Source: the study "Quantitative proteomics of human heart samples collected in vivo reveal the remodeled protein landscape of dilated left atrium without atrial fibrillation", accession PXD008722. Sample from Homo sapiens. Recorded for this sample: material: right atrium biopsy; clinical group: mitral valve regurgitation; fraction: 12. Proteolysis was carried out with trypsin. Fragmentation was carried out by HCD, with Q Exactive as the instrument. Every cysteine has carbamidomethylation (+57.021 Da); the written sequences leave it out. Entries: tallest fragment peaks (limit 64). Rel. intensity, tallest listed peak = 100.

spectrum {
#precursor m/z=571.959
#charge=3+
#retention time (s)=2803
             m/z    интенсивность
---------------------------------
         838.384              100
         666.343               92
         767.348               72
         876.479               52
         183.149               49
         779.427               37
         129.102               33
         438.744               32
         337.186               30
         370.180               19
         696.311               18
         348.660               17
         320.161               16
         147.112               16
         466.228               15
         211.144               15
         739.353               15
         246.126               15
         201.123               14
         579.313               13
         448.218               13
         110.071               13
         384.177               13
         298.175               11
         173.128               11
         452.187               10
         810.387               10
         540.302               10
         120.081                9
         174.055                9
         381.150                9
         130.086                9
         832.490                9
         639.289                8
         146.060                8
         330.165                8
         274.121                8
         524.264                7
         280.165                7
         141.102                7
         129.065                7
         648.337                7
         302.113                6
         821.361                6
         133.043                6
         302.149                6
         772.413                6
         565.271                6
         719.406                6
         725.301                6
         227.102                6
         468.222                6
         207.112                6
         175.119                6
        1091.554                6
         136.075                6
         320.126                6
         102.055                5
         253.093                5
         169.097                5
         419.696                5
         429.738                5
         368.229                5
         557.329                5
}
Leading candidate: CLIHDGAAPISLEW[Trp->Kynurenin]K
Confidence: highly likely
Alternatives: none found
Modified residues: oxidation to kynurenine on W14
Theoretical neutral mass: 1712.8556 Da
Explained intensity: 84%
Bond coverage: 12 of 14
Neutral mass: 1712.855 Da
Ions assigned:
imm(E)	102.06
imm(H)	110.07
internal-GA	129.07
y1-H2O	129.10
y1-NH3	130.09
a1	133.04
y1	147.11
y2^2	169.10
internal-IS-CO	173.13
internal-PI-CO	183.15
internal-IS	201.12
internal-PI	211.14
a2	246.13
internal-HD	253.09
b2	274.12
internal-PIS-H2O	280.17
internal-PIS	298.18
y2-NH3	320.16
internal-SLE	330.17
y2	337.19
b6^2	348.66
internal-HDGA	381.15
b7^2	384.18
b8^2	419.70
y7-H2O^2	429.74
y7^2	438.74
y3-H2O	448.22
y3	466.23
b9^2	468.22
b4	524.26
internal-PISLE	540.30
y4	579.31
b5	639.29
y5-H2O	648.34
y5	666.34
b6	696.31
a7	739.35
b7	767.35
y6	779.43
a8	810.39
b8	838.38
y7	876.48